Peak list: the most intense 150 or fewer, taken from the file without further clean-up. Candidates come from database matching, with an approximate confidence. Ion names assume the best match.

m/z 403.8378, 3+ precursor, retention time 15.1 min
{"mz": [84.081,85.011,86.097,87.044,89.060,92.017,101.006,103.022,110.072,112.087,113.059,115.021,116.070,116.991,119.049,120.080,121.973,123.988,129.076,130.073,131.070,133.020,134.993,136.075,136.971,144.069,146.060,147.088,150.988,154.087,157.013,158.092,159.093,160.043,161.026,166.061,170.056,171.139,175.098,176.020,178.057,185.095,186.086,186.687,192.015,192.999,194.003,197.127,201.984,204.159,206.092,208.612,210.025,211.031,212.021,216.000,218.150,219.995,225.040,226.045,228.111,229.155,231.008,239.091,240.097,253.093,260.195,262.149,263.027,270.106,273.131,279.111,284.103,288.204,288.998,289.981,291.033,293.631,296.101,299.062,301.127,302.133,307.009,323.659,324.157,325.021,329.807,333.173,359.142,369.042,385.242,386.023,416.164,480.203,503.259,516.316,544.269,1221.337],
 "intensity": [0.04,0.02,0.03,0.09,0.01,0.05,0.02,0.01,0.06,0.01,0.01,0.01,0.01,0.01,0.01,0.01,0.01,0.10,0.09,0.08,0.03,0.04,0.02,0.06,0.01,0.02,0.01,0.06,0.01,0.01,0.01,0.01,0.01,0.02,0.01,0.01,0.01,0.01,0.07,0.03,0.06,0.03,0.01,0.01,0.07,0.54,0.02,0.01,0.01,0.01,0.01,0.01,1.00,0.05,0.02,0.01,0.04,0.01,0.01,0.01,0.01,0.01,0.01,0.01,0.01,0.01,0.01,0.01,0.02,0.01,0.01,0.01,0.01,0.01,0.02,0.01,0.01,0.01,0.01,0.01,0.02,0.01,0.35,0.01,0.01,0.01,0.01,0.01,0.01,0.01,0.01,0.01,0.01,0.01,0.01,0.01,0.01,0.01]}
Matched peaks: 218.150: y2+, 333.173: y3+, 480.203: y4+, 301.127: b2+, 416.164: b3+, 544.269: y6-CH4SO+, 273.131: a2+, 84.081: K-NH3 immonium, 110.072: H immonium, 136.075: Y immonium, 159.093: W immonium, 302.133: b2+ M+1
Top hit: YHDWGAM(ox)DAK
Chance of being right: 0.90
Formula: C53H72N14O17S; Error: -0.4 ppm; Share of listed intensity explained: 8%; Cleavages seen: 5 of 9; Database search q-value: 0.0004; Protein match: Gamma-crystallin A (Cryga, P04345); Precursor neutral mass: 1208.492 Da; Stretches of unproven order: Y1-H2, W4-A6, A9-K10

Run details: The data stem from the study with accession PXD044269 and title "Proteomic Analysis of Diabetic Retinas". Species of origin: Mus musculus. Experimental condition: strain: C57BL/6J; material: retina; extract: global proteome (no glycan enrichment). Enzyme: trypsin. Spectra from LTQ Orbitrap Velos.